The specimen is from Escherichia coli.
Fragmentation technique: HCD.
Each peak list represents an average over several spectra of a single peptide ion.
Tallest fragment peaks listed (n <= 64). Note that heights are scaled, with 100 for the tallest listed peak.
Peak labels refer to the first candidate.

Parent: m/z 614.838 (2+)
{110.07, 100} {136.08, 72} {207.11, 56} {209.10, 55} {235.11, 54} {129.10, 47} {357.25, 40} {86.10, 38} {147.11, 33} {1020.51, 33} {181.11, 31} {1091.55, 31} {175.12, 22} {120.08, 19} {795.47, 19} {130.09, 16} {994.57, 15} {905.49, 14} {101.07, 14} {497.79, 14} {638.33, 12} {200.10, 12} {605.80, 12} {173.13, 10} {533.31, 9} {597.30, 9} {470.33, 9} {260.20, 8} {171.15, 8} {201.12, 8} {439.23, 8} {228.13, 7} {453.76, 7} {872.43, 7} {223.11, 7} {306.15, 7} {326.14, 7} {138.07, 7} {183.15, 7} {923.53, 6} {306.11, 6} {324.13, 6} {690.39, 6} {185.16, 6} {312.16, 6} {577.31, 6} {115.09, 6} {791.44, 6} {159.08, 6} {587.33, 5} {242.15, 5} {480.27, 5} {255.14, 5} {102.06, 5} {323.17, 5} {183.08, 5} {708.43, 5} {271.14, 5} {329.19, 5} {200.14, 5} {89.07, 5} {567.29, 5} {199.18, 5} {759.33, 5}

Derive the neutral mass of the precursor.
Using (m/z − 1.00728) × 2, the mass is 1227.661 Da.

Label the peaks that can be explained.
147.11: y1, 260.20: y2, 357.25: y3, 470.33: y4, 708.43: y6, 795.47: y7, 923.53: y8, 994.57: y9, 497.79: y9++, 533.31: y10++, 235.11: b2, 306.15: b3, 759.33: b7, 872.43: b8, 129.10: y1-H2O, 130.09: y1-NH3, 453.76: y8-NH3++, 207.11: a2, 200.10: internal-AQ, 271.14: internal-AAQ, 326.14: internal-STH, 439.23: internal-STHL, 86.10: imm. L/I, 101.07: imm. Q, 110.07: imm. H, 136.08: imm. Y

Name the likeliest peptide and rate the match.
{"YAAQSTHLPLK": "very high"}

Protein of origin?
Protein translocase subunit SecY (secY, P0AGA2), residues 258 to 268.

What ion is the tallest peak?
Assignment for m/z 110.07: imm. H, i.e. the immonium ion of histidine.